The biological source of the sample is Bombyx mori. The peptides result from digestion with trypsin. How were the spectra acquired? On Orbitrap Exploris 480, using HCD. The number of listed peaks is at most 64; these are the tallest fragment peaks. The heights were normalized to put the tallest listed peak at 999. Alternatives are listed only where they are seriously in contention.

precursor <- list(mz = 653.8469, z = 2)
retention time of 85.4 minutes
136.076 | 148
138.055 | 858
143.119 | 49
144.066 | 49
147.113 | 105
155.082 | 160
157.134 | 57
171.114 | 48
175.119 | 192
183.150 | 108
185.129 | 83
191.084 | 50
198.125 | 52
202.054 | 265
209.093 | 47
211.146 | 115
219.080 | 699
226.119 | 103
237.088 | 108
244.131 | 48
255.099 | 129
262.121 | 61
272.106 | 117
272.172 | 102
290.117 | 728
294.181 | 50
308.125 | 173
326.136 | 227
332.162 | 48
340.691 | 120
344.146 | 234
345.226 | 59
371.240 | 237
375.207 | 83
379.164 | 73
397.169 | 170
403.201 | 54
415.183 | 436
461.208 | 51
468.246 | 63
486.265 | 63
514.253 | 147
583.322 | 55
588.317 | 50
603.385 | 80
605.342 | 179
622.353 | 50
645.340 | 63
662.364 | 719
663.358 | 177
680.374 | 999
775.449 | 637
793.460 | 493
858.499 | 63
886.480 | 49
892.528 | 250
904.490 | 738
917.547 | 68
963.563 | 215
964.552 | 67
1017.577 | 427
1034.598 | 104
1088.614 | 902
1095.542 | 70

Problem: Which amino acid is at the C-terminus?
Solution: Arginine, R.

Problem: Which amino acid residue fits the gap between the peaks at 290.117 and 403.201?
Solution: The spacing comes out at 113.084. That corresponds to leucine or isoleucine (L/I), residue mass 113.084.

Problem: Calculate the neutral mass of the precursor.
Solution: 1305.679 Da, calculated as (m/z − 1.00728) × 2.

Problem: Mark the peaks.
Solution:
175.119 y1
345.226 y3
605.342 y5
662.364 y6
775.449 y7
904.490 y8
1017.577 y9
1088.614 y10
219.080 b2
290.117 b3
403.201 b4
588.317 y5-17
886.480 y8-18
155.082 b2-64
226.119 b3-64
272.106 b3-18
468.246 b5-64
191.084 a2
262.121 a3
375.207 a4
143.119 internal LG-28
157.134 internal AL-28
171.114 internal LG
185.129 internal AL
332.162 internal M[+15.9949]AL
461.208 internal M[+15.9949]ALE
136.076 Imm-Y

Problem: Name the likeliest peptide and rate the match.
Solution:
1. AM[+15.9949]ALELGPYGIR (99%)

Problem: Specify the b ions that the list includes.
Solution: b2, b3 and b4.

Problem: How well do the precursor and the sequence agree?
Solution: The theoretical value, m/z 653.8448, yields a relative error of +3.2 ppm.